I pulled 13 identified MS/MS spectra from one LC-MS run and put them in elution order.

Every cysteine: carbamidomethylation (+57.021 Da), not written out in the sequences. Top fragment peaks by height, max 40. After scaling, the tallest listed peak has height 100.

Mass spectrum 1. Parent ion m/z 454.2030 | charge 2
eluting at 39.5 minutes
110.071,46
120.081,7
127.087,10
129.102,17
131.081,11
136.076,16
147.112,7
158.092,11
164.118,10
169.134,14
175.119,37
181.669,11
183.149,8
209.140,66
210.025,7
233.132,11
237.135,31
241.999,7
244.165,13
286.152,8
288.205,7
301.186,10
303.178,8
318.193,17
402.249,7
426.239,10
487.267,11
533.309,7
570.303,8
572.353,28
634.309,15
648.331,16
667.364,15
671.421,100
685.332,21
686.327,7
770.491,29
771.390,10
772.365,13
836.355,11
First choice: ASDM(+15.99)WGPK
Confidence: fairly high, 90%
Marked peaks: y1-H2O 129.102, a2 131.081, y1 147.112, y2 244.165, y3 301.186, y4 487.267, y5-CH4SO 570.303, y5 634.309, y6-CH4SO 685.332, y7-CH4SO 772.365, y7 836.355

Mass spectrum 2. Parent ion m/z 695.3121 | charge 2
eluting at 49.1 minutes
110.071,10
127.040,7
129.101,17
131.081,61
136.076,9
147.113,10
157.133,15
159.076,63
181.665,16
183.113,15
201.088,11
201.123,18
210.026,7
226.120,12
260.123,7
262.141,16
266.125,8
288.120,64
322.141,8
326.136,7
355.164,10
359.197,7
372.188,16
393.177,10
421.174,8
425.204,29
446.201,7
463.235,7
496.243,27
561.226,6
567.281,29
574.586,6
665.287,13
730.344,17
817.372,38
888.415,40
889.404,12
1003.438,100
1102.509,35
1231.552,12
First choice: SAEVDASYAAYDK
Confidence: high, 99%
Marked peaks: y1-H2O 129.101, a2 131.081, imm. Y 136.076, y1 147.113, b2 159.076, internal AE 201.088, a3 260.123, y2 262.141, b3 288.120, internal ASY 322.141, internal ASYA 393.177, internal AAYD 421.174, y3 425.204, y4 496.243, y5 567.281, y6 730.344, y7 817.372, y8 888.415, y9 1003.438, y10 1102.509, y11 1231.552

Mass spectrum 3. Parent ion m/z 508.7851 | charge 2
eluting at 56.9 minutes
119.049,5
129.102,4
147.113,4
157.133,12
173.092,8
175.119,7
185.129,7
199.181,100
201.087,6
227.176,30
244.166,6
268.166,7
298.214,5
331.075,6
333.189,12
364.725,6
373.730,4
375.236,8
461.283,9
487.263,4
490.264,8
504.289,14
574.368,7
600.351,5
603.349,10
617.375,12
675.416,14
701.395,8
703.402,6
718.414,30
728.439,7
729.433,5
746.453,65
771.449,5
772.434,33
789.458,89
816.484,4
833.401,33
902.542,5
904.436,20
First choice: AELVQITDK
Confidence: fairly high, 90%
Marked peaks: y1-H2O 129.102, y1 147.113, a2 173.092, b2 201.087, y6 703.402, y7 816.484
Another precursor seems to contribute: LADDIDISR, charge 2, m/z 509.26; its peaks: y1 175.119, b2 185.129, y3 375.236, y4 490.264, y5 603.349, y7 833.401, y8 904.436

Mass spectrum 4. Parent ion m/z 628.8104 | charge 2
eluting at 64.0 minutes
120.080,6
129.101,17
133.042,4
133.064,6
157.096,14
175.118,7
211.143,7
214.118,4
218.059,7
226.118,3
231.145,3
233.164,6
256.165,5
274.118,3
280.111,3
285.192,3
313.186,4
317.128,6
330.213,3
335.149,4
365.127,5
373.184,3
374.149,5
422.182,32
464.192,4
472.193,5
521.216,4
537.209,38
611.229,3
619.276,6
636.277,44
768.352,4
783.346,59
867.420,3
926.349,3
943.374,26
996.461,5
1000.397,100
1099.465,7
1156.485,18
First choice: FLEVTYANGDK
Confidence: fairly high, 90%
Marked peaks: imm. F 120.080, y1-H2O 129.101, a2 233.164, y7 768.352, y8 867.420, y9 996.461
Another precursor seems to contribute: VGVGCFVDSCR, charge 2, m/z 628.28; its peaks: b2 157.096, y1 175.118, b3 256.165, b4 313.186, y2 335.149, y3 422.182, y4 537.209, y5 636.277, y6 783.346, y7 943.374, y8 1000.397, y9 1099.465, y10 1156.485

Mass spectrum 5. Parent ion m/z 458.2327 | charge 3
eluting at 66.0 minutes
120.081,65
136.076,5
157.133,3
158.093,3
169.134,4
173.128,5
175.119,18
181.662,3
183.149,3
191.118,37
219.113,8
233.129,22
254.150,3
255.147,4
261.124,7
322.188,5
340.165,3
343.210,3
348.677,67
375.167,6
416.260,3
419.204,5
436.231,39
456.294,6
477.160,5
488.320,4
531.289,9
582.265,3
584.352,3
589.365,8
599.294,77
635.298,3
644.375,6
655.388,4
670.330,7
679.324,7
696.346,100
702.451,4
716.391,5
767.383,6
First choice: CMGGAIQAQLAPR
Confidence: fairly high, 90%
Marked peaks: y1-NH3 158.093, y1 175.119, y2-NH3 255.147, y3 343.210, y4 456.294, b5 477.160, y5 584.352, y6 655.388
Another precursor seems to contribute: FAPYNFR, charge 2, m/z 457.73; its peaks: b2 219.113, y2 322.188, y3 436.231, y4 599.294, y5 696.346, y6 767.383

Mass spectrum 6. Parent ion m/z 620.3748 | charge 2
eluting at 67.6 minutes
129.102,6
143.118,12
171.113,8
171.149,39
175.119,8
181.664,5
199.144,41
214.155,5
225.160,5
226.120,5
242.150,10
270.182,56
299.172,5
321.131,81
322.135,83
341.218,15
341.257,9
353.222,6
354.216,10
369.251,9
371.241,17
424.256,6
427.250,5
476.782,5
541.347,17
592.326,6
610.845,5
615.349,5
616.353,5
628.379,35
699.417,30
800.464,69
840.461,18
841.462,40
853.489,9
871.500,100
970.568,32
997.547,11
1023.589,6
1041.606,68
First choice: VVAVATASGLPVR
Confidence: high, 99%
Marked peaks: internal VA-CO 143.118, internal VA 171.113, a2 171.149, y1 175.119, b2 199.144, internal AVA 242.150, b3 270.182, internal VAVA 341.218, a4 341.257, y3-NH3 354.216, b4 369.251, y3 371.241, y9-H2O 2+ 427.250, y10-H2O 2+ 476.782, y5 541.347, y6 628.379, y8 800.464, y9-H2O 853.489, y9 871.500, y10 970.568, y11-H2O 1023.589, y11 1041.606

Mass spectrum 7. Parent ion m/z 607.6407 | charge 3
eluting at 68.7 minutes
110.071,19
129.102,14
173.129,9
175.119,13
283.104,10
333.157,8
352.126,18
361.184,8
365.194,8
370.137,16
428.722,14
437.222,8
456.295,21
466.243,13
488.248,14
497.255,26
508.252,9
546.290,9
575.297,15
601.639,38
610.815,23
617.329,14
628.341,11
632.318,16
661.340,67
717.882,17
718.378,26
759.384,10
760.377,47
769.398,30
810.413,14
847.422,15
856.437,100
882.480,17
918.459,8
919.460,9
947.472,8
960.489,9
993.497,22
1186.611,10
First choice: QGNSITAGVHPMGDLAPR
Confidence: high, 99%
Marked peaks: imm. H 110.071, y1 175.119, b3-NH3 283.104, internal AGVH 365.194, b4-NH3 370.137, y8 2+ 428.722, y4 456.295, y9-H2O 2+ 488.248, y9 2+ 497.255, y11 2+ 575.297, prec-H2O 3+ 601.639, y12 2+ 610.815, y6 628.341, y13 2+ 661.340, y14 2+ 717.882, y14 2+ iso1 718.378, y7 759.384, b9-H2O 810.413, y8 856.437, b10-H2O 947.472, y9 993.497

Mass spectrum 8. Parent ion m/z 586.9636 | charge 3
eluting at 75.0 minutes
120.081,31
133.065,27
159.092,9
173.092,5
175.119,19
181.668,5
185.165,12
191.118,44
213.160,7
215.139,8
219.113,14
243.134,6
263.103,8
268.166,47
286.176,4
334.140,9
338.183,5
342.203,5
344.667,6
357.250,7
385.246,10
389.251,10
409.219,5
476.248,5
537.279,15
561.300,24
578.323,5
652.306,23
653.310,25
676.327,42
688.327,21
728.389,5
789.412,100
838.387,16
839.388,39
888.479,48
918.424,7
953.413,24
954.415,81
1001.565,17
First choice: IEVITGDITEPDTAER
Confidence: fairly high, 90%
Marked peaks: y1 175.119, a2 215.139, b2 243.134, b3 342.203, y6 2+ 344.667, y4 476.248, y6 688.327, b7 728.389, y8 918.424
Another precursor seems to contribute: ATLVLDGDTLR, charge 2, m/z 587.33; its peaks: b2 173.092, b3 286.176, b4 385.246, y3 389.251, y5 561.300, y6 676.327, y7 789.412, y8 888.479, y9 1001.565

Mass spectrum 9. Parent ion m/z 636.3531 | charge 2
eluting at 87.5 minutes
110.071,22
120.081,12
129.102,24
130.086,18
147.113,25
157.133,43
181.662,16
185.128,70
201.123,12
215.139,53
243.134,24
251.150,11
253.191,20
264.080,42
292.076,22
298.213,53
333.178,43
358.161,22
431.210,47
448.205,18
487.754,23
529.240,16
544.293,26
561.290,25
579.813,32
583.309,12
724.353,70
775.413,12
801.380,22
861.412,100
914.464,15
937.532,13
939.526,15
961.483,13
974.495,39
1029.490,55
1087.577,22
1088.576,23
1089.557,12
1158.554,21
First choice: IALLHYLDGEK
Confidence: high, 99%
Marked peaks: imm. H 110.071, y1-H2O 129.102, y1-NH3 130.086, y1 147.113, a2 157.133, b2 185.128, internal LH 251.150, b3 298.213, y3 333.178, y7 2+ 431.210, y4 448.205, y8 2+ 487.754, internal HYLD 529.240, y9 2+ 544.293, y5 561.290, y10 2+ 579.813, y6 724.353, y7 861.412, b8 939.526, y8 974.495, y9 1087.577, y9 iso1 1088.576

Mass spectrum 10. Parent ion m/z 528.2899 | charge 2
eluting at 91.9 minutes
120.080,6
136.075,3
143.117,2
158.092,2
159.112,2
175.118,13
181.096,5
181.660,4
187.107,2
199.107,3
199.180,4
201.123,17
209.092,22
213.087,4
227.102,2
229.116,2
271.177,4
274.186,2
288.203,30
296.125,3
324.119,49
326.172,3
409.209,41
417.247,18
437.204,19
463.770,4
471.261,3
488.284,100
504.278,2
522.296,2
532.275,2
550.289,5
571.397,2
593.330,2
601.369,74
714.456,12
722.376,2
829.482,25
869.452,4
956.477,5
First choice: EPDLLAELR
Confidence: high, 99%
Marked peaks: y1-NH3 158.092, y1 175.118, a2 199.107, b2-H2O 209.092, internal PD 213.087, b2 227.102, y2-NH3 271.177, y2 288.203, b3-H2O 324.119, internal PDL 326.172, y3 417.247, b4-H2O 437.204, y8 2+ 463.770, y4-NH3 471.261, y4 488.284, b5-H2O 550.289, y5 601.369, y6 714.456, y7 829.482

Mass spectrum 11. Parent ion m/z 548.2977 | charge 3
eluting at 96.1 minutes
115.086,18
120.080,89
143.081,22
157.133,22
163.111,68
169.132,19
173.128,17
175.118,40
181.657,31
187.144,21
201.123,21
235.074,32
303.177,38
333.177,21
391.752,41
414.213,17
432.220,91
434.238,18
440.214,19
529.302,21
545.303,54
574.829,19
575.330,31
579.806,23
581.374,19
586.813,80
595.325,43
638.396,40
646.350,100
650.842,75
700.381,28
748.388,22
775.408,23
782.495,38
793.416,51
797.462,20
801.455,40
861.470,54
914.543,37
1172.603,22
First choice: SM(+15.99)LFPHLYGPLPVR
Confidence: high, 99%
Marked peaks: imm. F 120.080, y1 175.118, b2 235.074, internal HLY 414.213, y10 2+ 574.829, y5 581.374, y6 638.396, y7 801.455, y8 914.543

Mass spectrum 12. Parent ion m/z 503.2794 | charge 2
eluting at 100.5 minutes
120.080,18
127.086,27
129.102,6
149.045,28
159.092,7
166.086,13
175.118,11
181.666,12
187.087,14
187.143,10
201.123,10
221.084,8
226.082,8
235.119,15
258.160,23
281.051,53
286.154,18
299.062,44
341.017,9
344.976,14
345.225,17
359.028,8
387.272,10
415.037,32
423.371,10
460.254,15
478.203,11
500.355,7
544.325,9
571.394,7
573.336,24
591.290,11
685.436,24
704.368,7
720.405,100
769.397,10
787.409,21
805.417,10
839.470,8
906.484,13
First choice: VWFLDAVR
Confidence: high, 99%
Marked peaks: imm. F 120.080, imm. W 159.092, y1 175.118, a2 258.160, b2 286.154, y3 345.225, y4 460.254, y5 573.336, y6 720.405, y7 906.484

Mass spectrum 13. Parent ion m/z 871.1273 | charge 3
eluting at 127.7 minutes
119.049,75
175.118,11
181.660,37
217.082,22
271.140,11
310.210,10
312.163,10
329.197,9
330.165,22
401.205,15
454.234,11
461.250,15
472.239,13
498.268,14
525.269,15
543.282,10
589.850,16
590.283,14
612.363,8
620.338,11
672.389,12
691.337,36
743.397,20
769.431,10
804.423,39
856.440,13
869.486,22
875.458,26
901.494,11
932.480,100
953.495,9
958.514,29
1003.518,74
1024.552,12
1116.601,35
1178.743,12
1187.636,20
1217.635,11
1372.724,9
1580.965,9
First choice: SELAAAEALAAQLNAALAGALTEQSAR
Confidence: high, 99%
Marked peaks: y1 175.118, b2 217.082, internal AAQ 271.140, b3 330.165, b4 401.205, b5-H2O 454.234, y4 461.250, b5 472.239, b6-H2O 525.269, b6 543.282, y5 590.283, y6 691.337, y15 2+ 743.397, y7 804.423, b9 856.440, y8 875.458, y9 932.480, y10 1003.518, y11 1116.601, y12 1187.636, y14 1372.724

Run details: organism=Mycobacterium tuberculosis H37Rv. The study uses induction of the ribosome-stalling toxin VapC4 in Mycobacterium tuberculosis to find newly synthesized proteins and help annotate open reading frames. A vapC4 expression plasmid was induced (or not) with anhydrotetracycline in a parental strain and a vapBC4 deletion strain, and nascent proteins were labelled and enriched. Enzyme: trypsin. Spectra from Orbitrap Eclipse.